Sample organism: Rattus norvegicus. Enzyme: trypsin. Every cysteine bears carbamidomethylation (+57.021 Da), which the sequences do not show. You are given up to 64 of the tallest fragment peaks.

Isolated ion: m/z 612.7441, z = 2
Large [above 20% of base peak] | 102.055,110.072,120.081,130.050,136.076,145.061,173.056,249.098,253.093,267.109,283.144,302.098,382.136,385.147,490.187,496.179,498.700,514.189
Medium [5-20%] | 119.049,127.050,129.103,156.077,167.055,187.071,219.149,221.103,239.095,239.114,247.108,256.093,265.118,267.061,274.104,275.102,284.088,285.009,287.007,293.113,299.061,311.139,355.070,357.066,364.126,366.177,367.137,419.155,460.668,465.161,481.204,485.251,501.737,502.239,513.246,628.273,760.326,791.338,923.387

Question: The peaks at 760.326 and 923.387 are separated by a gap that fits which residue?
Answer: The gap is 163.061, which matches tyrosine (Y), residue mass 163.063.

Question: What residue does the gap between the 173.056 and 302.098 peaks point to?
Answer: Gap 129.042: glutamate (E), residue mass 129.043.

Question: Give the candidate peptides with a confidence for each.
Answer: DGEYFVEHDGG
Probability: 99%

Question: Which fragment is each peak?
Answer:
- y4, 385.147
- y5, 514.189
- y7, 760.326
- y8, 923.387
- b2, 173.056
- b3, 302.098
- b4, 465.161
- y4-H2O, 367.137
- y5-H2O, 496.179
- b3-H2O, 284.088
- a2, 145.061
- a3, 274.104
- internal-GE, 187.071
- internal-EH-CO, 239.114
- internal-EH-H2O, 249.098
- internal-HD, 253.093
- internal-EY-CO, 265.118
- internal-EH, 267.109
- internal-EY-H2O, 275.102
- internal-YF-CO, 283.144
- internal-EY, 293.113
- internal-YF, 311.139
- internal-EHD-H2O, 364.126
- internal-VEH, 366.177
- internal-EHD, 382.136
- internal-VEHD, 481.204
- internal-FVEH, 513.246
- imm. E, 102.055
- imm. H, 110.072
- imm. F, 120.081
- imm. Y, 136.076

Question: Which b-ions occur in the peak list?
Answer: b2, b3 and b4.

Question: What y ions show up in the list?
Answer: y4, y5, y7 and y8.

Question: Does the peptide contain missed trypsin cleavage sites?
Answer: There are none.

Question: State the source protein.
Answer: RCG31930 (Mup4, A0A8I6A4R9), residues 96 to 106.